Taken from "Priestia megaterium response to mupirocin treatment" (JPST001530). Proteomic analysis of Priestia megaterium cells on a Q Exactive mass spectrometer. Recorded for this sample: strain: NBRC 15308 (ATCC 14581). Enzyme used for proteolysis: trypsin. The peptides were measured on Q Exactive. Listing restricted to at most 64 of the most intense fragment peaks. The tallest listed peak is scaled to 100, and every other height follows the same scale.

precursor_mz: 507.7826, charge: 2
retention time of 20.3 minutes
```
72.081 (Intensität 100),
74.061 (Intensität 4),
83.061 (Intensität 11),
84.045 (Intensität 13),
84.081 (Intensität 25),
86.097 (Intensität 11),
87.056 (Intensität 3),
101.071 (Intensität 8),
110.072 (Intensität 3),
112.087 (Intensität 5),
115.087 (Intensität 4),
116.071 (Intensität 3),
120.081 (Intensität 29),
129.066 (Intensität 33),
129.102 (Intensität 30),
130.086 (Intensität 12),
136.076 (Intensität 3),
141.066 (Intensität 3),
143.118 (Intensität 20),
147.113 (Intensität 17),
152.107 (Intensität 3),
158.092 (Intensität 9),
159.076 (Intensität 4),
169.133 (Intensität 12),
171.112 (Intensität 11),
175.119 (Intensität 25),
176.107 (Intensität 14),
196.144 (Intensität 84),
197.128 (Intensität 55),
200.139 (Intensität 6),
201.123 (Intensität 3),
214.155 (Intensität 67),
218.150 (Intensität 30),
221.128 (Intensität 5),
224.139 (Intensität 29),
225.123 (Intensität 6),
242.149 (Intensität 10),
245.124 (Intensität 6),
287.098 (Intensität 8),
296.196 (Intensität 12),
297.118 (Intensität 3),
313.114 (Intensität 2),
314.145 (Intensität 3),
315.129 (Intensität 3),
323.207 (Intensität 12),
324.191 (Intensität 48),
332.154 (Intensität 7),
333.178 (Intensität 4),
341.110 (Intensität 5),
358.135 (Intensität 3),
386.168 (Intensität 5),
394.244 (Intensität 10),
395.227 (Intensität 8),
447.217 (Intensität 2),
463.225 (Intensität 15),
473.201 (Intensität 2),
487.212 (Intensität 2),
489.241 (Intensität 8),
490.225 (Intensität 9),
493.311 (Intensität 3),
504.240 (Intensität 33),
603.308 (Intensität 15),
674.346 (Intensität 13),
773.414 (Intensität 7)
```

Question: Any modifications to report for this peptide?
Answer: The answer is no.

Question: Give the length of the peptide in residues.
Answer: A total of 10 residues.

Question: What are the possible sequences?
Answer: QIVAVGNDAK
P(correct): 99%

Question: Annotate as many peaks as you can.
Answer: [(147.113, "y1"), (218.150, "y2"), (333.178, "y3"), (447.217, "y4"), (504.240, "y5"), (603.308, "y6"), (674.346, "y7"), (773.414, "y8"), (242.149, "b2"), (129.102, "y1-H2O"), (130.086, "y1-NH3"), (200.139, "y2-H2O"), (201.123, "y2-NH3"), (487.212, "y5-NH3"), (224.139, "b2-H2O"), (225.123, "b2-NH3"), (323.207, "b3-H2O"), (324.191, "b3-NH3"), (394.244, "b4-H2O"), (395.227, "b4-NH3"), (493.311, "b5-H2O"), (101.071, "a1"), (214.155, "a2"), (143.118, "internal-VA-CO"), (171.112, "internal-VA"), (287.098, "internal-GND"), (358.135, "internal-GNDA"), (386.168, "internal-VGND"), (72.081, "imm V"), (84.045, "imm Q-NH3"), (84.081, "imm K-NH3"), (86.097, "imm L/I"), (87.056, "imm N")]

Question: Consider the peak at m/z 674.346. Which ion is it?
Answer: The peak at m/z 674.346 is assigned to y7, which represents the last 7 residues (AVGNDAK), charge 1+.

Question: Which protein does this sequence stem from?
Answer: Cell shape-determining protein MreB (mreB, A0A0B6ALH1), residues 43 to 52.

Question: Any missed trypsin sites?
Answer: The peptide contains none.

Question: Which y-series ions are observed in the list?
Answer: y1, y2, y3, y4, y5, y6, y7 and y8.